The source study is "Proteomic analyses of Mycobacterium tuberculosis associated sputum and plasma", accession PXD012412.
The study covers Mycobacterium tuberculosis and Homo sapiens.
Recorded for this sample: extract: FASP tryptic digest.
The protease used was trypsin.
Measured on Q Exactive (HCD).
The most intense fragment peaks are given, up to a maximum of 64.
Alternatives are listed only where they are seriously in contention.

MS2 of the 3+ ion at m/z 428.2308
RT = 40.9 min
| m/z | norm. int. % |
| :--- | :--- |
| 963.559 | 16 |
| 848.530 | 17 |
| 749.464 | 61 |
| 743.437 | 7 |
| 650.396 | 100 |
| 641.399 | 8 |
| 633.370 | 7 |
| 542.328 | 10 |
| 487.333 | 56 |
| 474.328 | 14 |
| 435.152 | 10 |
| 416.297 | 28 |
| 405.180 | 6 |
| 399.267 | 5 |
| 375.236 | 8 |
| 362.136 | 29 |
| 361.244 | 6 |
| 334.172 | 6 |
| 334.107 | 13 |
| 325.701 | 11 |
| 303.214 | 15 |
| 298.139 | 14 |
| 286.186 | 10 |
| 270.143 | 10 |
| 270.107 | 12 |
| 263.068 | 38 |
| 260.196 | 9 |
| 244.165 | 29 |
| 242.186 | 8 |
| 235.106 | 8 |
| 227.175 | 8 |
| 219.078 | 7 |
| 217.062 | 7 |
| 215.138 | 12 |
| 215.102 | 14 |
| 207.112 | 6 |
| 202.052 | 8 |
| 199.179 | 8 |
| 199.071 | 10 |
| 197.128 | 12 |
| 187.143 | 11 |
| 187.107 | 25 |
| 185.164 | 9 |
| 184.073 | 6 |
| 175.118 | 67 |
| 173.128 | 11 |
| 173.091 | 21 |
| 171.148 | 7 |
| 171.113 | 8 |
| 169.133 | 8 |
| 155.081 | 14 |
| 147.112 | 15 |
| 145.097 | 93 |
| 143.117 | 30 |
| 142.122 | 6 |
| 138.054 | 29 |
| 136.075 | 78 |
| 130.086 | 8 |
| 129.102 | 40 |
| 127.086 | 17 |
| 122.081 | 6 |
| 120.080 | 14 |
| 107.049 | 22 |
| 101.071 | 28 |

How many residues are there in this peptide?
The peptide has 11 residues.

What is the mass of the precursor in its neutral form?
1281.671 Da, the result of (m/z minus 1.00728) times 3.

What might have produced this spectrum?
TAM(+15.99)DVVYALKR (prob. 0.99)

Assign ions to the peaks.
136.075: imm. Y, 145.097: a2, 155.081: b2-18, 173.091: b2, 175.118: y1, 187.107: int DV-28, 207.112: int YA-28, 215.102: int DV, 219.078: int AM(+15.99), 235.106: int YA, 242.186: int LK, 263.068: int M(+15.99)D, 286.186: y2-17, 303.214: y2, 325.701: y5(2+), 334.107: int AM(+15.99)D, 334.172: int VYA, 362.136: int M(+15.99)DV, 375.236: y6(2+), 399.267: y3-17, 416.297: y3, 435.152: b4, 487.333: y4, 633.370: y5-17, 650.396: y5, 749.464: y6, 848.530: y7, 963.559: y8

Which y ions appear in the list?
y1, y2, y3, y4, y5, y6, y7 and y8.

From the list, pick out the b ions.
b2 and b4.